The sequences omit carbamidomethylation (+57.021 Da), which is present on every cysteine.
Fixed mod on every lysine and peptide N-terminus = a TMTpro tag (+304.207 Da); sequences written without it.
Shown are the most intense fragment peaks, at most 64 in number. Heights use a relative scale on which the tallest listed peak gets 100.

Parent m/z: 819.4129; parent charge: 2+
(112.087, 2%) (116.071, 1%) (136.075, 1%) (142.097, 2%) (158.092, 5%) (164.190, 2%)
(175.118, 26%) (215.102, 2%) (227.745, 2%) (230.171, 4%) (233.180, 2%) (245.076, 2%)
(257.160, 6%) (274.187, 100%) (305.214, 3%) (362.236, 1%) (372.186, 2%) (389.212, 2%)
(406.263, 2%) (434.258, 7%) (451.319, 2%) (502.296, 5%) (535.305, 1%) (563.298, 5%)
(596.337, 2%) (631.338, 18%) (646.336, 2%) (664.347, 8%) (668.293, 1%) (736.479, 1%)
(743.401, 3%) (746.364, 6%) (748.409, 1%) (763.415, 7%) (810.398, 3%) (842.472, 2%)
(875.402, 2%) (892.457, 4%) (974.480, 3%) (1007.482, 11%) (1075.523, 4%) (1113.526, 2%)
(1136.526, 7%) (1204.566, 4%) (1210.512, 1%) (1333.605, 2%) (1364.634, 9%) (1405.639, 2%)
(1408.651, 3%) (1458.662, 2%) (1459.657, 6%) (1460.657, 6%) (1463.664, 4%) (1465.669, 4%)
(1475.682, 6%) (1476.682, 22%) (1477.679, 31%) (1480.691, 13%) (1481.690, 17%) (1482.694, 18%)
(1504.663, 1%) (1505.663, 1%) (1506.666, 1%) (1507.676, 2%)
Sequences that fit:
- EETVEDEIDVR: very high
Modified residues: only the fixed ones
Theoretical neutral mass: 1636.8117 Da
Bond coverage: 10 of 10
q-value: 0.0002
Taxon: Homo sapiens
Precursor neutral mass: 1636.811 Da
Peak assignments:
(112.087, 2%)(immonium R-NH3) (116.071, 1%)(none) (136.075, 1%)(none) (142.097, 2%)(none) (158.092, 5%)(y1-NH3) (164.190, 2%)(none)
(175.118, 26%)(y1) (215.102, 2%)(int. DV) (227.745, 2%)(none) (230.171, 4%)(none) (233.180, 2%)(none) (245.076, 2%)(int. ED)
(257.160, 6%)(y2-NH3) (274.187, 100%)(y2) (305.214, 3%)(intact tag) (362.236, 1%)(none) (372.186, 2%)(y3-NH3) (389.212, 2%)(y3)
(406.263, 2%)(a1) (434.258, 7%)(b1) (451.319, 2%)(none) (502.296, 5%)(y4) (535.305, 1%)(a2) (563.298, 5%)(b2)
(596.337, 2%)(none) (631.338, 18%)(y5) (646.336, 2%)(b3-H2O) (664.347, 8%)(b3) (668.293, 1%)(none) (736.479, 1%)(none)
(743.401, 3%)(none) (746.364, 6%)(y6) (748.409, 1%)(none) (763.415, 7%)(b4) (810.398, 3%)(parent-H2O²⁺) (842.472, 2%)(none)
(875.402, 2%)(y7) (892.457, 4%)(b5) (974.480, 3%)(y8) (1007.482, 11%)(b6) (1075.523, 4%)(y9) (1113.526, 2%)(none)
(1136.526, 7%)(b7) (1204.566, 4%)(y10) (1210.512, 1%)(none) (1333.605, 2%)(none) (1364.634, 9%)(b9) (1405.639, 2%)(none)
(1408.651, 3%)(none) (1458.662, 2%)(none) (1459.657, 6%)(none) (1460.657, 6%)(none) (1463.664, 4%)(none) (1465.669, 4%)(none)
(1475.682, 6%)(none) (1476.682, 22%)(none) (1477.679, 31%)(none) (1480.691, 13%)(none) (1481.690, 17%)(none) (1482.694, 18%)(none)
(1504.663, 1%)(none) (1505.663, 1%)(none) (1506.666, 1%)(none) (1507.676, 2%)(none)

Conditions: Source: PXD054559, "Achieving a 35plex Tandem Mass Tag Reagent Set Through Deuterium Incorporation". This sample is of Homo sapiens origin. Sample details: material: cells. Peptides were produced with trypsin as the protease. The spectra were recorded with HCD fragmentation.